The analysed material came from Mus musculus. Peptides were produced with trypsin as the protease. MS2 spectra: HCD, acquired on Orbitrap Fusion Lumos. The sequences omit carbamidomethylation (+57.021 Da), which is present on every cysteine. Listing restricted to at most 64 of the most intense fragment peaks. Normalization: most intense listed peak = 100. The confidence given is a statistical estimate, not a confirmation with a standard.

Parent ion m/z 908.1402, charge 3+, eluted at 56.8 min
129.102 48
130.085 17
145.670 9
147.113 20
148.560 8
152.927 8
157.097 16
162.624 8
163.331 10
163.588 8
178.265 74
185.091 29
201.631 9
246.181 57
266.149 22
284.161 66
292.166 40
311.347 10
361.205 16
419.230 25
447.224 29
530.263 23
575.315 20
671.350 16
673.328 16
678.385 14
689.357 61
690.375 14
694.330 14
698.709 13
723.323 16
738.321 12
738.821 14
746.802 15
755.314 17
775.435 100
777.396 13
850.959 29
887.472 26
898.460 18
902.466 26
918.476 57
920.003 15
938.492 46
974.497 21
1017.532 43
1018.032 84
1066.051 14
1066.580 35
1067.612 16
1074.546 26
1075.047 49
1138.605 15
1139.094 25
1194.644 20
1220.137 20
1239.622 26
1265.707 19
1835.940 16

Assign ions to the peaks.
m/z 147.11: y1
m/z 246.18: y2
m/z 361.21: y3
m/z 678.39: y6
m/z 775.44: y7
m/z 938.49: y8
m/z 1066.58: y9
m/z 1194.64: y10
m/z 1265.71: y11
m/z 1835.94: y17
m/z 918.48: y17^2
m/z 1017.53: y19^2
m/z 1074.55: y20^2
m/z 1138.61: y21^2
m/z 1220.14: y22^2
m/z 185.09: b2
m/z 284.16: b3
m/z 447.22: b4
m/z 575.32: b5
m/z 689.36: b6
m/z 887.47: b8
m/z 974.50: b18^2
m/z 129.10: y1-18
m/z 130.09: y1-17
m/z 1066.05: y20-17^2
m/z 266.15: b3-18
m/z 671.35: b6-18
m/z 157.10: a2
m/z 419.23: a4
m/z 902.47: precursor-17^3
m/z 292.17: int. YK
m/z 530.26: int. PGFID
m/z 1018.03: y19^2 M+1
m/z 1075.05: y20^2 M+1

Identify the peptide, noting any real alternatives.
- SPVYKNPTPGSSELAQKYPGFIDVK	99%

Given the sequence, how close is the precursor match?
The calculated value is m/z 908.1411, and the resulting error is -1.0 ppm.

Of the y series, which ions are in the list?
y1, y2, y3, y6, y7, y8, y9, y10, y11, y17, y19, y20, y21 and y22.